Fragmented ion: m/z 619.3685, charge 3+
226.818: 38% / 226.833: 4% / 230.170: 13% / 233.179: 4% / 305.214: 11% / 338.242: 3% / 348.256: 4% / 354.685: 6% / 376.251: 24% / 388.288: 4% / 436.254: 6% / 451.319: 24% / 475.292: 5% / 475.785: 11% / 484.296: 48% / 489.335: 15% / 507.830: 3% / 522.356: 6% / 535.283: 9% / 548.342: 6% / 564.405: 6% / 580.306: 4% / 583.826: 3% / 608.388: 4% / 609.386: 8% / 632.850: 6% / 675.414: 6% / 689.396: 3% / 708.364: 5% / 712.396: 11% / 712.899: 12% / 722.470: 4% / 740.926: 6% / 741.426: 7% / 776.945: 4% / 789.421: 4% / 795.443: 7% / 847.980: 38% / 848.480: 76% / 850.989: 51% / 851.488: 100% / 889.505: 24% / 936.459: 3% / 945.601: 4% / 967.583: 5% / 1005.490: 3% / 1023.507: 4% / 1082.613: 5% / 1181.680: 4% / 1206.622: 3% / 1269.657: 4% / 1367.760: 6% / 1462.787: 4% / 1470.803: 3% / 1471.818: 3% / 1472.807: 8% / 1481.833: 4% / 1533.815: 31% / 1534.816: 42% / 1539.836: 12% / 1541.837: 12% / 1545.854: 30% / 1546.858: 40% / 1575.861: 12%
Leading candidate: unidentified
Neutral mass: 1855.084 Da

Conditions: The protease here was trypsin. Instrument = Orbitrap Fusion Lumos.